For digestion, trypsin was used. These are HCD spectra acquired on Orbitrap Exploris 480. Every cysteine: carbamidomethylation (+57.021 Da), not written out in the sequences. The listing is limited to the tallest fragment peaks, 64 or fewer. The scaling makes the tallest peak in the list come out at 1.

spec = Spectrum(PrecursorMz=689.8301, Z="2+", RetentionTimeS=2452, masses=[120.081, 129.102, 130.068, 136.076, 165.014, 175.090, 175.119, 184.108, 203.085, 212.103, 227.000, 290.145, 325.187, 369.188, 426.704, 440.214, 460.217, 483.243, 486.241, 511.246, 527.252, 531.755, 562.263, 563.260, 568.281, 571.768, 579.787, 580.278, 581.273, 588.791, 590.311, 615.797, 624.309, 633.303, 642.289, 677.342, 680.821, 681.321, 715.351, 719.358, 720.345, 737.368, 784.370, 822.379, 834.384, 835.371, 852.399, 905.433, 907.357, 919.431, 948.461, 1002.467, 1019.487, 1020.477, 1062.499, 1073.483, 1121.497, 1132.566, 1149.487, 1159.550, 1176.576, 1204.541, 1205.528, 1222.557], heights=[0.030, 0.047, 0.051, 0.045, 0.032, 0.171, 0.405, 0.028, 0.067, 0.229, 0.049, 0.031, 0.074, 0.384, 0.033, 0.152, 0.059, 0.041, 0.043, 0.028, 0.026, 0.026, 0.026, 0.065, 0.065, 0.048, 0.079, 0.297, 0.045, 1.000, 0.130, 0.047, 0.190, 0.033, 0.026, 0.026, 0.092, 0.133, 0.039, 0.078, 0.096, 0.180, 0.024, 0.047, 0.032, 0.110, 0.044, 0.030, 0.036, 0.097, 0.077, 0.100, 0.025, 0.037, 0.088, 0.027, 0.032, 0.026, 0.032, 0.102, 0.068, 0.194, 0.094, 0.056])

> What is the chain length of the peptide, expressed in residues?
Residues: 12.

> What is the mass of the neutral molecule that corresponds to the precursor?
In daltons, 1377.646, from (m/z − 1.00728) × 2.

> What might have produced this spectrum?
MAPNLDSFGRDR - 0.99

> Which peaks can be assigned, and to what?
175.119,y1
290.145,y2
737.368,y6
369.188,y6(2+)
852.399,y7
426.704,y7(2+)
483.243,y8(2+)
1176.576,y10
588.791,y10(2+)
624.309,y11(2+)
203.085,b2
642.289,b6
1204.541,b11
486.241,y4-17
719.358,y6-18
720.345,y6-17
834.384,y7-18
835.371,y7-17
948.461,y8-17
1062.499,y9-17
531.755,y9-17(2+)
1159.550,y10-17
579.787,y10-18(2+)
580.278,y10-17(2+)
615.797,y11-17(2+)
175.090,a2
680.821,prec-18(2+)
681.321,prec-17(2+)
184.108,int(PN-28)
212.103,int(PN)
325.187,int(PNL)
440.214,int(PNLD)
120.081,immonium F

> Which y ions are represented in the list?
y1, y2, y6, y7, y8, y10 and y11.

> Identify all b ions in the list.
b2, b6 and b11.

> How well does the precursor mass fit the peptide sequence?
m/z (calc) = 689.8302; error = -0.2 ppm.

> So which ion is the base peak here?
m/z 588.791 is y10(2+): the last 10 residues (PNLDSFGRDR), charge 2+.